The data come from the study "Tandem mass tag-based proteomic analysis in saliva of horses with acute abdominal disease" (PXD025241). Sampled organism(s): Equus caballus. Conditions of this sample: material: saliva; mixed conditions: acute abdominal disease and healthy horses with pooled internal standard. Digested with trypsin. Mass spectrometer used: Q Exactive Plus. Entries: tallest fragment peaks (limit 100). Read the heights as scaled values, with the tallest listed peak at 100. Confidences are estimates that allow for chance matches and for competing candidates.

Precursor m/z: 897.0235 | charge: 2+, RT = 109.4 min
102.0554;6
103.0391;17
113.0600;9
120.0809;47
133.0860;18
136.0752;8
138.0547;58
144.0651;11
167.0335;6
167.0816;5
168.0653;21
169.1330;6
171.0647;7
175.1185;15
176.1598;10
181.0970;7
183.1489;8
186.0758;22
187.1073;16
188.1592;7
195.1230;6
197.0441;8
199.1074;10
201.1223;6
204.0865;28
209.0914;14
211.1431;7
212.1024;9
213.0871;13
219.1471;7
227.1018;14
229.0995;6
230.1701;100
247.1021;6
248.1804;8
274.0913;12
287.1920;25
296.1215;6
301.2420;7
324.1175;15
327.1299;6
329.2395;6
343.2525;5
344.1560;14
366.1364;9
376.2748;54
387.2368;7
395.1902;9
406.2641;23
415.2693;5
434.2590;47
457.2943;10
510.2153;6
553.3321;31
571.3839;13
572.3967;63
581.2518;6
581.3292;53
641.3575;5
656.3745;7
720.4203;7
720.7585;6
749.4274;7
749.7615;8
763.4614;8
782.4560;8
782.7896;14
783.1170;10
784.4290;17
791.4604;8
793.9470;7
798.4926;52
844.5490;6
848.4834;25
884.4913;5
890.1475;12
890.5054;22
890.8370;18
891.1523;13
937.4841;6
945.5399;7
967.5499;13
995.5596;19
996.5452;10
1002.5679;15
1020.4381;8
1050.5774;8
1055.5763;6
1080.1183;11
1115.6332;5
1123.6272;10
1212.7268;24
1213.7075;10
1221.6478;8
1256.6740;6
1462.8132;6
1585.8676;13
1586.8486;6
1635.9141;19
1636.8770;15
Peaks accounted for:
- E immonium, 102.06
- F immonium, 120.08
- intact tag, 230.17
- b1, 287.19
- y1, 376.27
- a2, 406.26
- b2, 434.26
- a3, 553.33
- y3, 572.40
- b3, 581.33
- b5, 791.46
- y5, 798.49
- b6, 848.48
- b7, 995.56
- y7, 1002.57
- y9, 1212.73
- b9, 1221.65
Plausible peptides: {"[TMT6plex]-GFFPLGFPEPVK[TMT6plex]": "99%"}
Observed mass: 1792.032 Da
Residues the ladder does not order: P4-L5, P8-E9, P10-V11